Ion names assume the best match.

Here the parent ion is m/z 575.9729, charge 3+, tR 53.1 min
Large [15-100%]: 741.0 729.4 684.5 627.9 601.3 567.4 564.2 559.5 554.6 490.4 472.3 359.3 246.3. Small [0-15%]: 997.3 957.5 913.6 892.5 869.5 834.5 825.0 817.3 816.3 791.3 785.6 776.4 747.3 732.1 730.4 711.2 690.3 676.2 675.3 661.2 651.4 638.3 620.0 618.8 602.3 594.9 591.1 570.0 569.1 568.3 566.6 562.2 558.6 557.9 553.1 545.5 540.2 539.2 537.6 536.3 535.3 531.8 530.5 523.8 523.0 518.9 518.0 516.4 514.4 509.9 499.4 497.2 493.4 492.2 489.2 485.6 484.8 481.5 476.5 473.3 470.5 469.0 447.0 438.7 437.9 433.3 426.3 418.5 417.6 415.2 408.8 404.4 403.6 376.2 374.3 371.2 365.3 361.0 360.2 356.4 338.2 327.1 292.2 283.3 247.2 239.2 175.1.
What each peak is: {"246.3": "y2", "359.3": "y3", "360.2": "y3 isotope", "447.0": "y7++", "472.3": "y4", "473.3": "y4 isotope", "490.4": "y8++", "499.4": "b7++", "554.6": "b8-H2O++", "559.5": "b3", "601.3": "y5", "602.3": "y5 isotope", "627.9": "b9++", "684.5": "b10++", "690.3": "b4", "729.4": "y6 or b5-H2O", "741.0": "b11++", "747.3": "b5", "776.4": "b12++", "834.5": "b6", "892.5": "y7"}
Leading candidate: [TMT6plex]-ISEMGSYQELLAR
Match confidence: near certain
Also possible: none
Modifications: a TMT 6/10/11-plex tag on the N-terminus
Chemical formula: C72[13C]4H125N18[15N]O24S
Calculated monoisotopic mass: 1724.8970 Da
Precursor mass error: -0.1 ppm
Intensity explained: 46%
Bond coverage: 10 of 12
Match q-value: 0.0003
Source protein: Multidrug resistance-associated protein 1 (ABCC1, P33527)
Taxon: Homo sapiens
Neutral mass: 1724.897 Da
Order not shown by the fragments: I1-E3

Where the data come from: The sample was obtained from Homo sapiens. Conditions of this sample: material: cells (streptavidin-enriched proximity-labeled proteins); genotype: doxycycline-inducible AT1R-APEX overexpression; extract: biotin-streptavidin enrichment; method: TMT multiplexed labeling, Orbitrap. For digestion, trypsin was used. Precursors were fragmented using CID. MS2 resolution: low (0.5 m/z tolerance).